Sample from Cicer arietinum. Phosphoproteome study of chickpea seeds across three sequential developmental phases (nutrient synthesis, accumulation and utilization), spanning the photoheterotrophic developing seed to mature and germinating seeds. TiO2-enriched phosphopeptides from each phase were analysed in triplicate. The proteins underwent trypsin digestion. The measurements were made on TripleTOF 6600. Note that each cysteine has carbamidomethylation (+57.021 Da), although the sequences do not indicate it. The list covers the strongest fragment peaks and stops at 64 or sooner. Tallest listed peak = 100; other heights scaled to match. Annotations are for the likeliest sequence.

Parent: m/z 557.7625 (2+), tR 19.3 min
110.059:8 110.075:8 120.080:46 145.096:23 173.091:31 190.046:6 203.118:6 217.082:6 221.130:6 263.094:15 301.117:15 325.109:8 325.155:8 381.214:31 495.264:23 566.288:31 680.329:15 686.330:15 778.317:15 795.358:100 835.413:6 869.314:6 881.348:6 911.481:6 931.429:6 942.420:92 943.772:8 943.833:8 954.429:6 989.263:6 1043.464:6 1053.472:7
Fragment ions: 120.080 -> F immonium | 145.096 -> a(2) | 173.091 -> b(2) | 381.214 -> y(3) | 495.264 -> y(4) | 566.288 -> y(5) | 680.329 -> y(6) | 778.317 -> y(7)-NH3 | 795.358 -> y(7) | 942.420 -> y(8) | 1043.464 -> y(9)
Best match: ATFDNANYAK
P(correct): 99%
Alternatives: n/a
Modifications: none | Molecular formula: C49H71N13O17 | Backbone bonds with an ion: 7 of 9 | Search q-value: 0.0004 | Source protein: Sedoheptulose-1,7-bisphosphatase, chloroplastic (LOC101509633, A0A1S2YET3) | Protein positions: 261-270 | Species: Cicer arietinum | Precursor neutral mass: 1113.510 Da